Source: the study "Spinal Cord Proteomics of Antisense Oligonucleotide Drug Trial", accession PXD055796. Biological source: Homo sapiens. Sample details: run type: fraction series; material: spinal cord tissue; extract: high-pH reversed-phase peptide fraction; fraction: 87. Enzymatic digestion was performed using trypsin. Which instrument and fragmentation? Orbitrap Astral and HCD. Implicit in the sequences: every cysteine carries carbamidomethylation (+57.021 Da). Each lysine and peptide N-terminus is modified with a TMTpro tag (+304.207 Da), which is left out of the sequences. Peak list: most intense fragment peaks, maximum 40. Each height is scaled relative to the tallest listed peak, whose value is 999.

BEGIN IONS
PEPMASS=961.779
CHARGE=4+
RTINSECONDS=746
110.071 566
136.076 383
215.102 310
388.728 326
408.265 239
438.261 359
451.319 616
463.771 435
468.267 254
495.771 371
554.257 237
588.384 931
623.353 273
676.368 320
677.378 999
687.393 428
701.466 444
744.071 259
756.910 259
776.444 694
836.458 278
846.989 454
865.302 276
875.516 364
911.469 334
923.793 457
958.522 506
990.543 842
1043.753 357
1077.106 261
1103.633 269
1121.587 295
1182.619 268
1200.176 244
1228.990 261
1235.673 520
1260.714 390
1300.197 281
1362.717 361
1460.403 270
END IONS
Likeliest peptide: EGSVVVDLAAEAGGNFETTKPGELYIHK (0.90)
PTMs: only the fixed ones
Matched intensity: 53%
Backbone bonds with an ion: 12 of 27
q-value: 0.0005
Source protein: NAD(P) transhydrogenase, mitochondrial (NNT, Q13423)
Protein positions: 339-366
Observed mass: 3843.087 Da
Stretches of unproven order: E1-V4, G13-K20, P21-Y25
Peak assignments: 110.071: Imm-H, 136.076: Imm-Y, 215.102: internal VD, 451.319: y1, 588.384: y2, 677.378: b4, 701.466: y3, 776.444: b5, 875.516: b6, 990.543: b7, 1077.106: y13-18^2, 1103.633: b8, 1200.176: y16^2, 1235.673: y17^2, 1260.714: y8, 1300.197: y18^2, 1362.717: y20-17^2